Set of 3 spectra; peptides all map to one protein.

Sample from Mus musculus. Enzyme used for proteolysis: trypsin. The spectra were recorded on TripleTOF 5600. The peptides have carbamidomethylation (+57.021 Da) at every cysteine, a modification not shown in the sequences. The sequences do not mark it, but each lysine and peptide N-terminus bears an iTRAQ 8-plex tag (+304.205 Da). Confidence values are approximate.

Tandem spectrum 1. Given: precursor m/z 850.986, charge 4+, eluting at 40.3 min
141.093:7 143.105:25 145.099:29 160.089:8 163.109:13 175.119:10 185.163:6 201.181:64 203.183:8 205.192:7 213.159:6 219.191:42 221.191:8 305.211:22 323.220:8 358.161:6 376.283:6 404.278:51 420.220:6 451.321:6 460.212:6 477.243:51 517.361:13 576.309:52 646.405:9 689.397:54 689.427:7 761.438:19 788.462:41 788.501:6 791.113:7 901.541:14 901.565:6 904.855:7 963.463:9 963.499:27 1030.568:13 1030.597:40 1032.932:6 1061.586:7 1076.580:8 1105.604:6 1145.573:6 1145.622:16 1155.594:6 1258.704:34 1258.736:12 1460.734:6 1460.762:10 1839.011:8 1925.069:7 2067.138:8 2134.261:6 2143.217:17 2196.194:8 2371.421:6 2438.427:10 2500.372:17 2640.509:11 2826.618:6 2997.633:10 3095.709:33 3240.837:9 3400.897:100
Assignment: VLEDSDLKKSDIDEIVLVGGSTR
Confidence: almost certain, 99%
Close rivals: nothing close
Peaks accounted for: 175.119 -> y1; 420.220 -> y4; 477.243 -> y5; 576.309 -> y6; 689.397 -> y7; 788.462 -> y8; 901.541 -> y9; 1030.597 -> y10; 1145.622 -> y11; 1258.704 -> y12; 1460.762 -> y14; 2438.427 -> y17; 2640.509 -> y19; 2997.633 -> y22; 404.278 -> b1; 517.361 -> b2; 646.405 -> b3; 761.438 -> b4; 963.499 -> b6; 1076.580 -> b7; 2143.217 -> b11; 791.113 -> b13^3; 2500.372 -> b14; 904.855 -> b16^3; 460.212 -> y5-17; 376.283 -> a1; 185.163 -> internal-IV-28; 213.159 -> internal-IV; 358.161 -> internal-LED; 305.211 -> tag ion

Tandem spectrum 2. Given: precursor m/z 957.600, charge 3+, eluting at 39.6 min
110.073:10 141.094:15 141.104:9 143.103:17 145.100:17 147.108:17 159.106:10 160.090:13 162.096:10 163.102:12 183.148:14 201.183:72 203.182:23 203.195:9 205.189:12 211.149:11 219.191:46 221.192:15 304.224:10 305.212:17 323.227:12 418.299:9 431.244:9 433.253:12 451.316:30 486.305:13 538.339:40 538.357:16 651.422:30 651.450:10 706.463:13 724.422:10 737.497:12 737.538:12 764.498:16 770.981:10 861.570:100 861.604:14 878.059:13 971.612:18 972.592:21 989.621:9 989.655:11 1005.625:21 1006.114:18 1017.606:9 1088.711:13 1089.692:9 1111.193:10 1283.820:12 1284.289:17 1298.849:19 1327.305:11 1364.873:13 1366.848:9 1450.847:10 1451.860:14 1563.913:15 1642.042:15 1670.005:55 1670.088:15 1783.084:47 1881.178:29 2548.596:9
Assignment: KKELEEIVQPIISK
Confidence: almost certain, 99%
Close rivals: nothing close
Peaks accounted for: 451.316 -> y1; 538.357 -> y2; 651.422 -> y3; 764.498 -> y4; 861.570 -> y5; 989.621 -> y6; 1088.711 -> y7; 737.497 -> b1; 1298.849 -> b3; 706.463 -> b4^2; 770.981 -> b5^2; 1670.005 -> b6; 1783.084 -> b7; 1005.625 -> b9^2; 971.612 -> y6-18; 972.592 -> y6-17; 486.305 -> y6-18^2; 305.212 -> tag ion

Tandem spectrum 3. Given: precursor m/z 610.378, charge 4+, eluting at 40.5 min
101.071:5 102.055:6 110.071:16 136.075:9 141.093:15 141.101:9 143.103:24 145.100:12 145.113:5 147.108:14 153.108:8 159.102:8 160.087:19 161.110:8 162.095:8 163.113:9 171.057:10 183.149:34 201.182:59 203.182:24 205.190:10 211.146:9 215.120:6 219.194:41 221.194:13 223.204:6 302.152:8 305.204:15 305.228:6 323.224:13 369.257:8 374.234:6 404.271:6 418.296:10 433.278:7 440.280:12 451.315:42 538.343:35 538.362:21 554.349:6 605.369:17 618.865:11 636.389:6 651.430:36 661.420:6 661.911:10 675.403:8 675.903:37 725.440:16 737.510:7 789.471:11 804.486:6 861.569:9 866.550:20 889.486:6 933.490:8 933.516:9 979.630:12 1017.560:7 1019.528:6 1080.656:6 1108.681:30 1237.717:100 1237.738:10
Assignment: KELEEIVQPIISK
Confidence: almost certain, 99%
Close rivals: nothing close
Peaks accounted for: 451.315 -> y1; 538.343 -> y2; 651.430 -> y3; 861.569 -> y5; 737.510 -> b1; 369.257 -> b1^2; 866.550 -> b2; 979.630 -> b3; 1108.681 -> b4; 1237.717 -> b5; 675.903 -> b6^2; 725.440 -> b7^2; 789.471 -> b8^2; 101.071 -> immonium Q; 102.055 -> immonium E

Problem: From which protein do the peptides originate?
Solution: Endoplasmic reticulum chaperone BiP (Hspa5, P20029).

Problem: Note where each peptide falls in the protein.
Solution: VLEDSDLKKSDIDEIVLVGGSTR (346-368), KKELEEIVQPIISK (621-634), KELEEIVQPIISK (622-634).

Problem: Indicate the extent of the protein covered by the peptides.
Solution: Of 655 residues, they cover 37 (6%).